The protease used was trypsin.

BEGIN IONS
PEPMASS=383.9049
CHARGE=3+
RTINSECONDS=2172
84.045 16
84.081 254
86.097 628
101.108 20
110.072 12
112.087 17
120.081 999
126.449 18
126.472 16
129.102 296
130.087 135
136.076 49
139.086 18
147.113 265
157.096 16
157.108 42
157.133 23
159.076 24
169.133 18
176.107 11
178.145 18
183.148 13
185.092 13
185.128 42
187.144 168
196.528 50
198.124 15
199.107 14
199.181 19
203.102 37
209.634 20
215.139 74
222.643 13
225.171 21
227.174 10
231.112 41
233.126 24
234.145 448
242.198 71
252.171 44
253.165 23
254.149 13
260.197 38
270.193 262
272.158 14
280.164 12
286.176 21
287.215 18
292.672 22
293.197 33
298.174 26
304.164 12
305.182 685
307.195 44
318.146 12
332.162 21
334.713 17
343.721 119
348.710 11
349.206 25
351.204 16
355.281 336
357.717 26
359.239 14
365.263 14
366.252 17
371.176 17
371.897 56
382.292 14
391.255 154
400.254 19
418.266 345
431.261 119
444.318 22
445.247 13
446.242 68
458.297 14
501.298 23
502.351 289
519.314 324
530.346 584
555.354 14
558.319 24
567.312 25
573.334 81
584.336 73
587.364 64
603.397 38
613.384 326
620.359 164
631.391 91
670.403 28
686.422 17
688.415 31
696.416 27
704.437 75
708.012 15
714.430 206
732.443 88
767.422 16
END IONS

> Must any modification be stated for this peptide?
No, none.

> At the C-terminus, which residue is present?
Lysine, symbol K.

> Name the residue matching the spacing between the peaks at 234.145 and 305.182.
The peaks are 71.037 apart, matching alanine (A) with residue mass 71.037.

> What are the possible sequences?
RLIFTTIASK
ID confidence: 99%
Other possibilities: -

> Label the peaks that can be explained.
147.113: y(1); 234.145: y(2); 305.182: y(3); 418.266: y(4); 209.634: y(4)++; 519.314: y(5); 620.359: y(6); 767.422: y(7); 270.193: b(2); 530.346: b(4); 631.391: b(5); 732.443: b(6); 129.102: y(1)-H2O; 130.087: y(1)-NH3; 400.254: y(4)-H2O; 501.298: y(5)-H2O; 253.165: b(2)-NH3; 365.263: b(3)-H2O; 366.252: b(3)-NH3; 613.384: b(5)-H2O; 307.195: b(5)-H2O++; 714.430: b(6)-H2O; 357.717: b(6)-H2O++; 242.198: a(2); 355.281: a(3); 502.351: a(4); 603.397: a(5); 157.133: internal IA-CO; 159.076: internal AS; 185.092: internal TT-H2O; 185.128: internal IA; 187.144: internal TI-CO; 199.181: internal LI-CO; 203.102: internal TT; 215.139: internal TI; 227.174: internal LI; 254.149: internal IAS-H2O; 272.158: internal IAS; 286.176: internal TIA; 84.081: imm K-NH3; 86.097: imm L/I; 101.108: imm K; 112.087: imm R-NH3; 120.081: imm F

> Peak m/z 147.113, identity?
The ion observed at m/z 147.113 is y(1). It represents the last residue (K), charge 1+.

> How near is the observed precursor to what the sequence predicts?
That is an error of +1.0 ppm, since the calculated m/z is 383.9045.

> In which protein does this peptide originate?
26S proteasome regulatory subunit 6B homolog (SMACR_03700, A0A8S9A389), residues 343 to 352.